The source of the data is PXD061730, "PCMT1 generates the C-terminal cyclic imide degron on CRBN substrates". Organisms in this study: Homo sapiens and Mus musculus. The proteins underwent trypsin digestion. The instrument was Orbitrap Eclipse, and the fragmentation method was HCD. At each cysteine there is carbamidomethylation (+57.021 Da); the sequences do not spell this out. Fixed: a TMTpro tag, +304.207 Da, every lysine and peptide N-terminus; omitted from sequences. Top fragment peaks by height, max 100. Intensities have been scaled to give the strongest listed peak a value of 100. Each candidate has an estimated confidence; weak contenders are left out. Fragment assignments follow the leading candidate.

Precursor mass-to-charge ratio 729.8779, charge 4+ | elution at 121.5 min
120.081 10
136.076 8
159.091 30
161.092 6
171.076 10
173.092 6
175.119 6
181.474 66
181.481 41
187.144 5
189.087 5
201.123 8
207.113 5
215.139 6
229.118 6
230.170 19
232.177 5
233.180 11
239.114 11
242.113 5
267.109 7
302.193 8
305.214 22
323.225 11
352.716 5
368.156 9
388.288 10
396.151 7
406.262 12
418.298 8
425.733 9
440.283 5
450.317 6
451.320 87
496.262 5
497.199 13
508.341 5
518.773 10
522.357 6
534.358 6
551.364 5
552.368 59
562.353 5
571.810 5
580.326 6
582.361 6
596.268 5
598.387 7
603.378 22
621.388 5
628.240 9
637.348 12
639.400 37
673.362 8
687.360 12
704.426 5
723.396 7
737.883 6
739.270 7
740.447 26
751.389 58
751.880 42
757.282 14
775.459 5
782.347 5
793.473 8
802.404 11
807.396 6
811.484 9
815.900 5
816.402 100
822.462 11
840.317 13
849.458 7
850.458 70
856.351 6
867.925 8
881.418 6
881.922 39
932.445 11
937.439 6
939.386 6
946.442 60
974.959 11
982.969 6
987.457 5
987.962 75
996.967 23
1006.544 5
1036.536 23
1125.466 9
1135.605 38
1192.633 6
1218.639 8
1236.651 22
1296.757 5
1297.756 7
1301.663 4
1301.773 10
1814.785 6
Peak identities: 451.320 [y1]; 552.368 [y2]; 639.400 [y3]; 740.447 [y4]; 811.484 [y5]; 406.262 [b1]; 580.326 [b3]; 637.348 [b4]; 751.389 [b5]; 850.458 [b6]; 1036.536 [b7]; 1135.605 [b8]; 1236.651 [b9]; 687.360 [b10++]; 751.880 [b11++]; 816.402 [b12++]; 881.922 [b13++]; 946.442 [b14++]; 996.967 [b15++]; 534.358 [y2-H2O]; 621.388 [y3-H2O]; 793.473 [y5-H2O]; 1218.639 [b9-H2O]; 807.396 [b12-H2O++]; 937.439 [b14-H2O++]; 987.962 [b15-H2O++]; 723.396 [a5]; 822.462 [a6]; 161.092 [internal TS-CO]; 171.076 [internal TS-H2O]; 173.092 [internal AT]; 187.144 [internal TL-CO]; 189.087 [internal TS]; 201.123 [internal VT]; 215.139 [internal TL]; 239.114 [internal TH]; 267.109 [internal HE]; 368.156 [internal THE]; 396.151 [internal HEE]; 497.199 [internal THEE]; 159.091 [immonium W]; 305.214 [intact tag]
What it could be:
#1 TSSGNVWVTHEEMETLATSTK (99%)
Mods: only the fixed ones | Monoisotopic mass: 2915.4832 Da | Error: -0.2 ppm | Matched intensity: 66% | Bond coverage: 19 of 20 | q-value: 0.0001 | Source protein: Liprin-alpha 4 (Ppfia4, B8QI36) | Location: 906-926 | Protein's organism: Mus musculus | Stretches of unproven order: none